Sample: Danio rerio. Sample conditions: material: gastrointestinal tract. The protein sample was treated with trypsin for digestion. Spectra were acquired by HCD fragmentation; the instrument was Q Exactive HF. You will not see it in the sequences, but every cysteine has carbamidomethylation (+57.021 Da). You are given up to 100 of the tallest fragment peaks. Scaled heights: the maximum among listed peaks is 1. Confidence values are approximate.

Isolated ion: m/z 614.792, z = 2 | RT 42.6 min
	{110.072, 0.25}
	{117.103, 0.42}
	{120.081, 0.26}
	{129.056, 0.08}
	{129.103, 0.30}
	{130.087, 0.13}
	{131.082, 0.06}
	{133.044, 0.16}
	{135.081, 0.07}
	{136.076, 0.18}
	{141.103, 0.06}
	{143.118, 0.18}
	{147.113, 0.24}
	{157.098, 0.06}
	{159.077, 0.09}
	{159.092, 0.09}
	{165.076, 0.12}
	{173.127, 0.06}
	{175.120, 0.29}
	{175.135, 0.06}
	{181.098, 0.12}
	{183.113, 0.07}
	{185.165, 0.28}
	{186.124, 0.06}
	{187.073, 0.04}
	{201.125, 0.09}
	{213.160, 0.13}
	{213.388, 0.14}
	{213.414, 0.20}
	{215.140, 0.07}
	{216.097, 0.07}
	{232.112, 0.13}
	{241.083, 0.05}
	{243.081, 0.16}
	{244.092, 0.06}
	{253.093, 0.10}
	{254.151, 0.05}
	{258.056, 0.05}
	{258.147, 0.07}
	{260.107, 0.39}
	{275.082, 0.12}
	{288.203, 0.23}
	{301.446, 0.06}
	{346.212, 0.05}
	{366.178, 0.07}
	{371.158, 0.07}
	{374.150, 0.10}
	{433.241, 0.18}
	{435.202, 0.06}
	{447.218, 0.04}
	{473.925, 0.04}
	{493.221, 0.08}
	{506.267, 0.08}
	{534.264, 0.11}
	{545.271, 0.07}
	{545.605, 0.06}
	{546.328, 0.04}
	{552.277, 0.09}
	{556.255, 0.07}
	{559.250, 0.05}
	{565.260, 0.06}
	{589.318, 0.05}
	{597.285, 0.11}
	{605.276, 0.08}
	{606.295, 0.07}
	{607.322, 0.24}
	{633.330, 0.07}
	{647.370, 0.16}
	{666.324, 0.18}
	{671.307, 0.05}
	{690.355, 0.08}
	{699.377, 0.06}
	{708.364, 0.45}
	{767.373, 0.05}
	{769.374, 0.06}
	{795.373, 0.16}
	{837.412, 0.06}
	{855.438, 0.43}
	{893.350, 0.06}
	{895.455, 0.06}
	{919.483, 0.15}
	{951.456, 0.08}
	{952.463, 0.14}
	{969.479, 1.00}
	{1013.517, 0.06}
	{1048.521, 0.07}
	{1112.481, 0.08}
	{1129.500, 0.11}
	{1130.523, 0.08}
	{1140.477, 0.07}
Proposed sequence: VCNFTTW[Dioxidation]IR
Assignment confidence: 90%
Modified residues: dioxidation on W7
Calculated monoisotopic mass: 1227.5706 Da
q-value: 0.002
Source protein: trypsin (prss1, Q561Z7)
Protein's organism: Danio rerio
Order not fixed by the main ion series: none
Explained peaks:
175.120 → y1
288.203 → y2
506.267 → y3
607.322 → y4
708.364 → y5
855.438 → y6
969.479 → y7
1129.500 → y8
565.260 → y8^2
260.107 → b2
374.150 → b3
690.355 → y5-H2O
952.463 → y7-NH3
1112.481 → y8-NH3
556.255 → y8-H2O^2
232.112 → a2
120.081 → immonium F
133.044 → immonium C(cam)
159.092 → immonium W